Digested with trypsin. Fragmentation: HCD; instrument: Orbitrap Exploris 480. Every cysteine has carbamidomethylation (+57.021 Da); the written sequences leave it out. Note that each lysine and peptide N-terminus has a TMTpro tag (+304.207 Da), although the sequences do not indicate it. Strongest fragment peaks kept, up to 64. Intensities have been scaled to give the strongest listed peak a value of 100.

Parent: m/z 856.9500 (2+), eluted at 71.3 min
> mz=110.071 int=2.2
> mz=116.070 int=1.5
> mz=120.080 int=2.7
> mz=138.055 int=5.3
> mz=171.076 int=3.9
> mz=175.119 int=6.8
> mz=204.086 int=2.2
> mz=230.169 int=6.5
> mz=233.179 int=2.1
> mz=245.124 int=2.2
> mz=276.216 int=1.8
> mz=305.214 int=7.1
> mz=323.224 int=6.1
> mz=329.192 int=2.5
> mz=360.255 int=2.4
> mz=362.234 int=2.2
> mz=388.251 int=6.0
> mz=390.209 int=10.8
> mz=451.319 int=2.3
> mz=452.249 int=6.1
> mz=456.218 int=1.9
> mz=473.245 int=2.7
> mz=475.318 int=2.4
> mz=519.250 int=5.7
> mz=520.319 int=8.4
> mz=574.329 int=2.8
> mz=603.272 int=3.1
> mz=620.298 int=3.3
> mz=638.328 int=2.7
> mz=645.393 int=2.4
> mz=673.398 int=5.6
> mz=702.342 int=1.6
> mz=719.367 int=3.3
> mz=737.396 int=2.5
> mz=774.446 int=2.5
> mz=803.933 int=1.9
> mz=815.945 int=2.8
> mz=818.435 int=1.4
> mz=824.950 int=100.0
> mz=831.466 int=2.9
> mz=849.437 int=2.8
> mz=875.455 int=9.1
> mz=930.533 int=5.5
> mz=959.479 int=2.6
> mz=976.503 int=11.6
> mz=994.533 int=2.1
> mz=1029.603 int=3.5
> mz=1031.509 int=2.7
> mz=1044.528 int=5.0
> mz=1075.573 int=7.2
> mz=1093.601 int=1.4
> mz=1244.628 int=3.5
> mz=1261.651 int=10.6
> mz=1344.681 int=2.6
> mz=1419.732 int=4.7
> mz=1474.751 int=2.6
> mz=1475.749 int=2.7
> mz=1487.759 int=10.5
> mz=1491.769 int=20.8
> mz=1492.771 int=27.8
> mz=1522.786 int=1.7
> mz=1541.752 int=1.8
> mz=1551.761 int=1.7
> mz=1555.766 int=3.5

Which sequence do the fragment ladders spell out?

Converting the precursor at m/z 856.9500 (2+) to neutral mass gives 1711.885 Da.

y ions in order from the C-terminus, measured from water plus a proton (19.018):
y1 175.119: +156.101 = R
y(n) 390.209: +215.090 = a gap consistent with N + T, or Q + S
y(n) 519.250: +129.041 = perhaps E
y(n) 620.298: +101.048 = T
y(n) 719.367: +99.069 = V
y(n) 818.435: +99.068 = V
y(n) 875.455: +57.020 = G
y(n) 976.503: +101.048 = T
y(n) 1075.573: +99.070 = V
y(n) 1261.651: +186.078 = W
Delta (MH+ - last y): 451.24 = M(+15.99) with the terminal +304.21

b series, read from the N-terminus, beginning at a proton (1.007):
b1 452.249: +451.242 = M(+15.99) with the terminal +304.21
b2 638.328: +186.079 = W
b3 737.396: +99.068 = V
b(n) 994.533: +257.137 = a gap consistent with R + T
b(n) 1093.601: +99.068 = V

Reading, N- to C-terminus: M[+15.9949]WVTGVVT{129.041}{215.090}R (unresolved stretches are given as masses).

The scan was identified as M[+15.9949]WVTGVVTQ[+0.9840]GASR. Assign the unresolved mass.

Gap 129.041 -> Q[+0.9840] (129.043)
Gap 215.090 -> GAS (215.091)
Peptide mass: 1711.889 Da (calculated).

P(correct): 99%
Fragment assignments: {"175.119": "y1", "390.209": "y4", "519.250": "y5", "620.298": "y6", "719.367": "y7", "818.435": "y8", "875.455": "y9", "976.503": "y10", "1075.573": "y11", "1261.651": "y12", "452.249": "b1", "638.328": "b2", "737.396": "b3", "994.533": "b6", "1093.601": "b7", "245.124": "y2-NH3", "603.272": "y6-NH3", "702.342": "y7-NH3", "959.479": "y10-NH3", "1244.628": "y12-NH3", "574.329": "b2-CH4SO", "673.398": "b3-CH4SO", "774.446": "b4-CH4SO", "831.466": "b5-CH4SO", "930.533": "b6-CH4SO", "1029.603": "b7-CH4SO", "824.950": "parent-CH4SO++", "305.214": "tag ion"}